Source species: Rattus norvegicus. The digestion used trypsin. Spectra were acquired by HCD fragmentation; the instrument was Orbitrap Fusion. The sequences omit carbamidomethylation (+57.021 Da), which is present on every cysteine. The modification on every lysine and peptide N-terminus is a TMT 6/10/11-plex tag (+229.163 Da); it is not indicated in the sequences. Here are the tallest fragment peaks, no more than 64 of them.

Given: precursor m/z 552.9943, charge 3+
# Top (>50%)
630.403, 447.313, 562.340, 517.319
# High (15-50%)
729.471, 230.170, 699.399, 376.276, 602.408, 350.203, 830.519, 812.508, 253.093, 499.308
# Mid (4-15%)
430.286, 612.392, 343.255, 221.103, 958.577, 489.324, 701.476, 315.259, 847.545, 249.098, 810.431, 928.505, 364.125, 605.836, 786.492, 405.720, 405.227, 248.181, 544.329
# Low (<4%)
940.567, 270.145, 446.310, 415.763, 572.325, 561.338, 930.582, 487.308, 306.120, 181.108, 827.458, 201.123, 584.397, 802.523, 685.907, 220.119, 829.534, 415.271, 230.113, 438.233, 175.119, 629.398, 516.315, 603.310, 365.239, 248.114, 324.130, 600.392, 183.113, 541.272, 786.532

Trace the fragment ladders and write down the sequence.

The precursor m/z of 552.9943 at charge 3+ translates to a neutral mass of 1655.961 Da.

y series, read from the C-terminus, beginning at water plus a proton (19.018):
y1 376.276: +357.258 = K(+229.16)
y2 447.313: +71.037 = A
y3 562.340: +115.027 = D
y4 699.399: +137.059 = H
y5 827.458: +128.059 = Q
y6 928.505: +101.047 = T
MH+ - last y ion: 728.46 = an unresolved gap

b ions, from the N-terminus, starting at a proton (1.007):
b1 343.255: +342.248 = L/I with the terminal +229.16
b2 430.286: +87.031 = S
b3 517.319: +87.033 = S
b4 630.403: +113.084 = L/I
b5 729.471: +99.068 = V
b6 830.519: +101.048 = T
b7 958.577: +128.058 = Q

Record: peptide LSSLVTQHDAK, matched; mass 1655.961 Da, calculated. Note that the steps do not separate L from I.

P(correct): 99%
Peak annotations: 183.113 (SL-H2O internal); 201.123 (SL internal); 230.113 (TQ internal); 230.170 (whole tag); 253.093 (HD internal); 315.259 (a(1)); 324.130 (HDA internal); 343.255 (b(1)); 350.203 (y(4)++); 376.276 (y(1)); 405.227 (y(5)-H2O++); 405.720 (y(5)-NH3++); 430.286 (b(2)); 447.313 (y(2)); 489.324 (a(3)); 499.308 (b(3)-H2O); 517.319 (b(3)); 544.329 (y(3)-H2O); 562.340 (y(3)); 602.408 (a(4)); 605.836 (b(9)++); 612.392 (b(4)-H2O); 630.403 (b(4)); 699.399 (y(4)); 701.476 (a(5)); 729.471 (b(5)); 802.523 (a(6)); 810.431 (y(5)-NH3); 812.508 (b(6)-H2O); 827.458 (y(5)); 830.519 (b(6)); 928.505 (y(6)); 930.582 (a(7)); 940.567 (b(7)-H2O); 958.577 (b(7))